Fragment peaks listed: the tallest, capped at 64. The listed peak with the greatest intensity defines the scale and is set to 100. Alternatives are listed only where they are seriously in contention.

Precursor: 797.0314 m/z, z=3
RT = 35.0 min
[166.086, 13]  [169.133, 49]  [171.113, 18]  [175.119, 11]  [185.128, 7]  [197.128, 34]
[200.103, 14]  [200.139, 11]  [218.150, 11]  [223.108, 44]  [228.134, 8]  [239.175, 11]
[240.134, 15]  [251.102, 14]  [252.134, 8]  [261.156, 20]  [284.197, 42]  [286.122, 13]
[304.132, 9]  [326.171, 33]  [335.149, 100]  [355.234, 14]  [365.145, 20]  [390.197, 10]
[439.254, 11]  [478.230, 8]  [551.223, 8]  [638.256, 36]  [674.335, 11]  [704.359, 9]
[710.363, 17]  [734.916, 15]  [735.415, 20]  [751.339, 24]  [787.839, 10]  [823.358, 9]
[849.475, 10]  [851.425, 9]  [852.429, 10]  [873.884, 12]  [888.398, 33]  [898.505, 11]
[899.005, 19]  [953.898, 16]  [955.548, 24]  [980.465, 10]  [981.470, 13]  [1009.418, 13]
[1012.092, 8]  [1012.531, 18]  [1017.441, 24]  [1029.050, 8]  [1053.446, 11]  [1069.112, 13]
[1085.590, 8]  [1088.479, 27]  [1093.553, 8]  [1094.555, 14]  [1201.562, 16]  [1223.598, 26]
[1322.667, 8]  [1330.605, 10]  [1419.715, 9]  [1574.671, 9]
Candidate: GLIAQC[+57.0215]TADEELAEHLSTDC[+57.0215]R (0.99)
Mass error: +1.6 ppm
Share of listed intensity explained: 42%
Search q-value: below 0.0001
Protein match: Tyrosine--tRNA ligase (tyrS, B6EHW3)
Neutral mass: 2388.072 Da
Order taken from the database: G1-L2, D9-E10, T18-D19
Fragment annotation: [(175.119, "y1+"), (335.149, "y2+"), (551.223, "y4+"), (638.256, "y5+"), (751.339, "y6+"), (888.398, "y7+"), (1017.441, "y8+"), (1088.479, "y9+"), (1201.562, "y10+"), (1330.605, "y11+"), (1574.671, "y13+"), (787.839, "y13++"), (823.358, "y14++"), (873.884, "y15++"), (953.898, "y16++"), (1053.446, "y18++"), (171.113, "b2+"), (284.197, "b3+"), (355.234, "b4+"), (1009.418, "y17-NH3++"), (185.128, "IA internal"), (200.103, "AQ internal")]
Further peaks fit a co-eluting peptide: ATPVELEFSQVEKN/2 at m/z 795.90, with y2+ 261.156, y3+ 390.197, y6+ 704.359, y7+ 851.425, y8+ 980.465, y9+ 1093.553

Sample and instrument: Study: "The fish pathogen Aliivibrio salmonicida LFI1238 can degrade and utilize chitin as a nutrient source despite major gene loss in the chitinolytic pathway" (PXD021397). Taxon: Aliivibrio salmonicida LFI1238. The study tests whether the fish pathogen Aliivibrio salmonicida LFI1238 can degrade and use chitin despite gene decay in its chitinolytic pathway. Proteomics was done on cultures grown on beta-chitin as the sole carbon source, split into supernatant, cell pellet and substrate-bound fractions, to detect the chitinase and lytic polysaccharide monooxygenases. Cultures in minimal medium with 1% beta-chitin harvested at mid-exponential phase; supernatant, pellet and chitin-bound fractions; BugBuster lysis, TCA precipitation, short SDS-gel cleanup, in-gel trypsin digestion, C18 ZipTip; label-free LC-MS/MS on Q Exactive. Conditions of this sample: strain: LFI1238; medium: minimal medium with 1% beta-chitin as sole carbon source; time: mid-exponential phase. Digestion protease: trypsin. Run on Q Exactive, fragmented with HCD.